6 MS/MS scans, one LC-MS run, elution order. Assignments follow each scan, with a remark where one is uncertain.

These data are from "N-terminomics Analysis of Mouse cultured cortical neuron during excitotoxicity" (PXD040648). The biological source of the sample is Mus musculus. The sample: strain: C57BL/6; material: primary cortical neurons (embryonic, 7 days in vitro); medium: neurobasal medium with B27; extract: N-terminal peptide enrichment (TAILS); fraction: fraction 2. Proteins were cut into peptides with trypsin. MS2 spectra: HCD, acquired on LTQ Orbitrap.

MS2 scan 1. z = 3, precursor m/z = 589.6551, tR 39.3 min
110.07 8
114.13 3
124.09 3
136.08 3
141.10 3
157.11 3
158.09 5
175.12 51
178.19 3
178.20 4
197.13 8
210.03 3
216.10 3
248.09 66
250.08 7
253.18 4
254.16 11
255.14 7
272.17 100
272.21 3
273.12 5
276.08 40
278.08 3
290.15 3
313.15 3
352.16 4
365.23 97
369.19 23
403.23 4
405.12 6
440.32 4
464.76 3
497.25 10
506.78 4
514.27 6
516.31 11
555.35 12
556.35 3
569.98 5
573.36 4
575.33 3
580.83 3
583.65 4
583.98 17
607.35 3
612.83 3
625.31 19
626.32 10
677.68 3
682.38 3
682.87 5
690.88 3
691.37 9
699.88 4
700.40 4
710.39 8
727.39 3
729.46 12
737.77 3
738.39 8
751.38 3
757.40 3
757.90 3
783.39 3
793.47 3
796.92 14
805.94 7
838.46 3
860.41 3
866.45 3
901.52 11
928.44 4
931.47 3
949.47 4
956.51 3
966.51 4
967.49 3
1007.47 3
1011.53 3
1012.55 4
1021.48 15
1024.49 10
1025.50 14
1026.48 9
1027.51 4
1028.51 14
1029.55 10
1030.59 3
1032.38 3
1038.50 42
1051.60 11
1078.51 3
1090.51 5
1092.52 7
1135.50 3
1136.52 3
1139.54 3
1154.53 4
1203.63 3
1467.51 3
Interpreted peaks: 175.12 (y1 +R), 290.15 (y2 +D), 403.23 (y3 +I), 516.31 (y4 +L), 729.46 (y6 +GK[Dimethyl]), 365.23 (y6++), 901.52 (y8 +GD), 1029.55 (y9 +Q), 699.88 (y12++ +QQL), 757.40 (y13++ +D), 805.94 (y14++ +P), 254.16 (b2 +RP), 369.19 (b3 +D), 497.25 (b4 +Q), 625.31 (b5 +Q), 313.15 (b5++), 738.39 (b6 +L), 866.45 (b7 +Q), 1038.50 (b9 +GD), 626.32 (b11++ +GK[Dimethyl]), 682.87 (b12++ +L), 796.92 (b14++ +ID), 157.11 (y1-H2O), 158.09 (y1-NH3), 273.12 (y2-NH3), 1012.55 (y9-NH3), 506.78 (y9-NH3++), 690.88 (y12-H2O++), 691.37 (y12-NH3++), 352.16 (b3-NH3), 1021.48 (b9-NH3), 1078.51 (b10-NH3), 710.39 (a6), 583.65 (precursor-H2O+++), 583.98 (precursor-NH3+++), 440.32 (internal GK[Dimethyl]LI), 757.90 (y13++ isotope)
Peptide matches:
1. RPDQQLQGDGK[Dimethyl]LIDR | 90%
PTMs: dimethylation on K11
Calculated mass: 1765.9435 Da
Organism: Mus musculus

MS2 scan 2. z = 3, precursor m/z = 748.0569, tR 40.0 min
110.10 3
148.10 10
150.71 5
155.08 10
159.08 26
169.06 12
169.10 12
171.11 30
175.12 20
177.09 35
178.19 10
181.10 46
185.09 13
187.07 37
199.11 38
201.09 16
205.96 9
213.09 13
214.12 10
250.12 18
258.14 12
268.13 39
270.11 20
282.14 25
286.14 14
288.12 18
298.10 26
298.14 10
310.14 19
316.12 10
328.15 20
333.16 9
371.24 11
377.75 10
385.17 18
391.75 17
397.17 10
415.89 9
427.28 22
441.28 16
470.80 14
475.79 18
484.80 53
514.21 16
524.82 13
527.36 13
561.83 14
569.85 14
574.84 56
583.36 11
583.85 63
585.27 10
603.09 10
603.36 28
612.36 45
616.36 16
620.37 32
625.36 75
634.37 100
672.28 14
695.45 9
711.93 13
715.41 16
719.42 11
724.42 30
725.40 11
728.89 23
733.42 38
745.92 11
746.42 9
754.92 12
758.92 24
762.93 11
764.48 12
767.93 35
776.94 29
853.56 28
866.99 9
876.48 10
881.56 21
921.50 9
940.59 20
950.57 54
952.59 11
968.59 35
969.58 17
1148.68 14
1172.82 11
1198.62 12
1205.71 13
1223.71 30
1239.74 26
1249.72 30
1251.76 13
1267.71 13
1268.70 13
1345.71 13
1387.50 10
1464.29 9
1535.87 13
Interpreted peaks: 177.09 (y2 +AS), 371.24 (b3 +ITR), 527.36 (b4 +K[Dimethyl]), 695.45 (b6 +PA), 391.75 (b7++ +S), 881.56 (b8 +V), 441.28 (b8++), 968.59 (b9 +S), 484.80 (b9++), 583.85 (b11++ +PT), 1267.71 (b12 +T), 634.37 (b12++), 733.42 (b14++ +PT), 776.94 (b15++ +S), 159.08 (y2-H2O), 288.12 (y3-H2O), 672.28 (y7-H2O), 764.48 (b7-H2O), 950.57 (b9-H2O), 475.79 (b9-H2O++), 524.82 (b10-NH3++), 1148.68 (b11-H2O), 574.84 (b11-H2O++), 1249.72 (b12-H2O), 625.36 (b12-H2O++), 724.42 (b14-H2O++), 1535.87 (b15-NH3), 767.93 (b15-H2O++), 866.99 (b17-H2O++), 853.56 (a8), 940.59 (a9), 1239.74 (a12), 169.06 (internal EG-H2O), 169.10 (internal PA), 171.11 (internal PT-CO), 181.10 (internal PT-H2O), 185.09 (internal SP), 187.07 (internal EG), 199.11 (internal PT), 201.09 (internal EA), 268.13 (internal SPT-H2O), 286.14 (internal SPT), 298.10 (internal EGE-H2O), 310.14 (internal PTE-H2O), 316.12 (internal EGE), 328.15 (internal PTE), 385.17 (internal PTEG), 514.21 (internal PTEGE)
Peptide matches:
1. ITRK[Dimethyl]PASVSPTTPTSPTEGEAS | 90%
PTMs: dimethylation on K4
Calculated mass: 2241.1489 Da
Organism: Mus musculus

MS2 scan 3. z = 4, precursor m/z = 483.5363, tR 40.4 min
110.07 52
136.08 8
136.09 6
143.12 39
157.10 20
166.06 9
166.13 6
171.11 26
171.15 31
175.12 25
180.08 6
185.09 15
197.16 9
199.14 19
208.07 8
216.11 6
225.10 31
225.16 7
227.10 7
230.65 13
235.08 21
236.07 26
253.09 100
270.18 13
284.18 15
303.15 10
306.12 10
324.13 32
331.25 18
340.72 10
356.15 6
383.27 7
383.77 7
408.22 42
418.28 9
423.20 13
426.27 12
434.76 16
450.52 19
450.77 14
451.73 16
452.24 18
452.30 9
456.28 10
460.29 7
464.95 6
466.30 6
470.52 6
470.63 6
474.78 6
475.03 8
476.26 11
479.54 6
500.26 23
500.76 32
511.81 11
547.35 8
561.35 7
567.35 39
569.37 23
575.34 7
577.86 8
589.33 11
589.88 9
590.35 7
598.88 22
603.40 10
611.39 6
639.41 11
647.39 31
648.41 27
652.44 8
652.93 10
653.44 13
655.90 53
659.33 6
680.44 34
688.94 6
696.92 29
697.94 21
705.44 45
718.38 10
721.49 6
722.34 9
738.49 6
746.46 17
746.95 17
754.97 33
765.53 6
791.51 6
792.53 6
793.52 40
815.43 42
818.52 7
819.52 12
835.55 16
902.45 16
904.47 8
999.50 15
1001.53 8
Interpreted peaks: 738.49 (y6), 835.55 (y7 +P), 418.28 (y7++), 577.86 (y9++ +YR), 655.90 (y11++ +GV), 705.44 (y12++ +V), 470.63 (y12+++), 754.97 (y13++ +V), 253.09 (b2 +DH), 324.13 (b3 +A), 423.20 (b4 +V), 818.52 (y7-NH3), 647.39 (y11-NH3++), 696.92 (y12-NH3++), 746.46 (y13-NH3++), 235.08 (b2-H2O), 306.12 (b3-H2O), 225.10 (a2), 270.18 (internal AVV), 110.07 (immonium H), 136.08 (immonium Y)
Peptide matches:
1. DHAVVVGVYRPPPK[Dimethyl]VK[Dimethyl]N | 80%

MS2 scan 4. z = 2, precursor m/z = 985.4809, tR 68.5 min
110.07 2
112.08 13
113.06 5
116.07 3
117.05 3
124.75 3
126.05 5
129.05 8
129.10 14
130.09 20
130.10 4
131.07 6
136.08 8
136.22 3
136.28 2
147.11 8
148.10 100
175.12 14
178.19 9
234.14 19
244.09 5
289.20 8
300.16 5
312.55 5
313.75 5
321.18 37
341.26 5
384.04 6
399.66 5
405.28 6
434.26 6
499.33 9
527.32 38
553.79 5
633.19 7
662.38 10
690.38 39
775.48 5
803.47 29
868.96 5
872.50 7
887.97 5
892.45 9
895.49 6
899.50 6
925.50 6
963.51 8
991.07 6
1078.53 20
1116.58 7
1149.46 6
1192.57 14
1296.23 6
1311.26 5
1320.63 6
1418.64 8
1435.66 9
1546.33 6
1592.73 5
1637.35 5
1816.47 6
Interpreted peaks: 147.11 (y1 +K), 234.14 (y2 +S), 321.18 (y3 +S), 434.26 (y4 +I), 892.45 (y8), 300.16 (b3 +ADL), 527.32 (b5 +AK[Dimethyl]), 690.38 (b6 +Y), 803.47 (b7 +I), 963.51 (b8 +C[Carbamidomethyl]), 1078.53 (b9 +D), 1192.57 (b10 +N), 1320.63 (b11 +Q), 1435.66 (b12 +D), 129.10 (y1-H2O), 130.09 (y1-NH3), 1418.64 (b12-NH3), 499.33 (a5), 775.48 (a7), 341.26 (internal LAK[Dimethyl]), 136.08 (immonium Y)
Peptide matches:
1. ADLAK[Dimethyl]YIC[Carbamidomethyl]DNQDTISSK | 85%
PTMs: dimethylation on K5 and carbamidomethylation on C8
Calculated mass: 1968.9463 Da
Organism: Bos taurus

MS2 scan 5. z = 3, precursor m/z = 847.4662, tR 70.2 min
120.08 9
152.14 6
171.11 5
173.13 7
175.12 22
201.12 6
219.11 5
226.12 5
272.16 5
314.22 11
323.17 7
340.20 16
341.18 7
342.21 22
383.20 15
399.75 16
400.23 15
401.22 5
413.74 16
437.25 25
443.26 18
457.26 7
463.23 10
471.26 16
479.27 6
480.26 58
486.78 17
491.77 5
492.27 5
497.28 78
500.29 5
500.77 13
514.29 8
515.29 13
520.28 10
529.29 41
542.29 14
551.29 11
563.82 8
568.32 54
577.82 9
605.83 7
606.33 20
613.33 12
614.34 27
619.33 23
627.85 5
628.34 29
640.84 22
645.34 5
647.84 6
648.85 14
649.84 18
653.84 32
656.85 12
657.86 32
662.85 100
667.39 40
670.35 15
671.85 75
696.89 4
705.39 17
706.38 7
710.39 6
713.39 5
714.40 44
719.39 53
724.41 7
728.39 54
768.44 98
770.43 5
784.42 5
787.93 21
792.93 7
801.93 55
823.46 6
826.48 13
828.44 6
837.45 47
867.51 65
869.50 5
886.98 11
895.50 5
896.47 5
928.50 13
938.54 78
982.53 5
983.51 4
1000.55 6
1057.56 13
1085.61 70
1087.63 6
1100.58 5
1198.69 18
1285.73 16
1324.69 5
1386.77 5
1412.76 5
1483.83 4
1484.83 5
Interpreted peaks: 175.12 (y1 +R), 400.23 (y4 +PGA), 497.28 (y5 +P), 568.32 (y6 +A), 667.39 (y7 +V), 768.44 (y8 +T), 867.51 (y9 +V), 938.54 (y10 +A), 1085.61 (y11 +F), 1198.69 (y12 +L), 1285.73 (y13 +S), 1386.77 (y14 +T), 1483.83 (y15 +P), 342.21 (b4), 471.26 (b5 +E), 542.29 (b6 +A), 613.33 (b7 +A), 670.35 (b8 +G), 826.48 (b9 +K[Dimethyl]), 413.74 (b9++), 457.26 (b10++ +S), 1000.55 (b11 +S), 500.77 (b11++), 1057.56 (b12 +G), 529.29 (b12++), 577.82 (b13++ +P), 628.34 (b14++ +T), 671.85 (b15++ +S), 728.39 (b16++ +L), 801.93 (b17++ +F), 837.45 (b18++ +A), 886.98 (b19++ +V), 383.20 (y4-NH3), 480.26 (y5-NH3), 551.29 (y6-NH3), 895.50 (b10-H2O), 982.53 (b11-H2O), 983.51 (b11-NH3), 491.77 (b11-H2O++), 520.28 (b12-H2O++), 619.33 (b14-H2O++), 1324.69 (b15-H2O), 662.85 (b15-H2O++), 719.39 (b16-H2O++), 792.93 (b17-H2O++), 828.44 (b18-H2O++), 928.50 (b20-H2O++), 314.22 (a4), 443.26 (a5), 171.11 (internal AV), 173.13 (internal SL-CO), 201.12 (internal SL), 219.11 (internal FA), 226.12 (internal PGA), 272.16 (internal AVT), 323.17 (internal APPG), 120.08 (immonium F), 492.27 (b11-H2O++ isotope), 1484.83 (y15 isotope)
Peptide matches:
1. GAGK[Dimethyl]EAAGK[Dimethyl]SSGPTSLFAVTVAPPGAR | 85%
PTMs: dimethylation on K4 and dimethylation on K9
Calculated mass: 2539.3758 Da
Organism: Mus musculus

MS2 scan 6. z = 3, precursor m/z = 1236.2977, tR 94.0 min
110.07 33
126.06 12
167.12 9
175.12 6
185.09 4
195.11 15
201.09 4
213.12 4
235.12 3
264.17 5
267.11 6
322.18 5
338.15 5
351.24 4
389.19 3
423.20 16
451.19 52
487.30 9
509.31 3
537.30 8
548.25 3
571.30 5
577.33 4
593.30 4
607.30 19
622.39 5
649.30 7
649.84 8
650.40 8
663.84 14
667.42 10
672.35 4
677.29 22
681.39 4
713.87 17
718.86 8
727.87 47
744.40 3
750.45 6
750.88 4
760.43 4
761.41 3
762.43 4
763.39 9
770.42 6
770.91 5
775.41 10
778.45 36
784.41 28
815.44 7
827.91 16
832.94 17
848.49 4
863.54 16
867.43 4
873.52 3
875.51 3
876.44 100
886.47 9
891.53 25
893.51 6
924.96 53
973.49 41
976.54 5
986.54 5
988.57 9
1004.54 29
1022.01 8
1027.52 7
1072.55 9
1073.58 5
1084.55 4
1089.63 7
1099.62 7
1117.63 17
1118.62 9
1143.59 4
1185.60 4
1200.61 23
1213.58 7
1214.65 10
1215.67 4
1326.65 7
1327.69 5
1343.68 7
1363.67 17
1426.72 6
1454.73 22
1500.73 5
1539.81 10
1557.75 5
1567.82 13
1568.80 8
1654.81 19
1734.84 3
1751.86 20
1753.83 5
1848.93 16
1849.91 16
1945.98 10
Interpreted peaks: 175.12 (y1 +R), 487.30 (y4 +LQA), 744.40 (y6 +QE), 815.44 (y7 +A), 886.47 (y8 +A), 1072.55 (y9 +W), 1143.59 (y10 +A), 1200.61 (y11 +G), 1363.67 (y12 +Y), 1500.73 (y13 +H), 750.88 (y13++), 1557.75 (y14 +G), 1654.81 (y15 +P), 827.91 (y15++), 1751.86 (y16 +P), 876.44 (y16++), 1848.93 (y17 +P), 924.96 (y17++), 1945.98 (y18 +P), 973.49 (y18++), 1022.01 (y19++ +P), 1027.52 (b9), 1084.55 (b10 +G), 1213.58 (b11 +E), 607.30 (b11++), 663.84 (b12++ +L), 1454.73 (b13 +Q), 727.87 (b13++), 1567.82 (b14 +L), 784.41 (b14++), 832.94 (b15++ +P), 1734.84 (y16-NH3), 867.43 (y16-H2O++), 718.86 (b13-H2O++), 775.41 (b14-H2O++), 1539.81 (a14), 167.12 (internal PP-CO), 195.11 (internal PP), 201.09 (internal AE), 235.12 (internal HP), 267.11 (internal EH), 338.15 (internal AEH), 389.19 (internal PPGH), 110.07 (immonium H)
Peptide matches:
1. AAEHPEPPK[Butyryl]GELQLPPPPPPGHYGAWAAQELQAR | 25%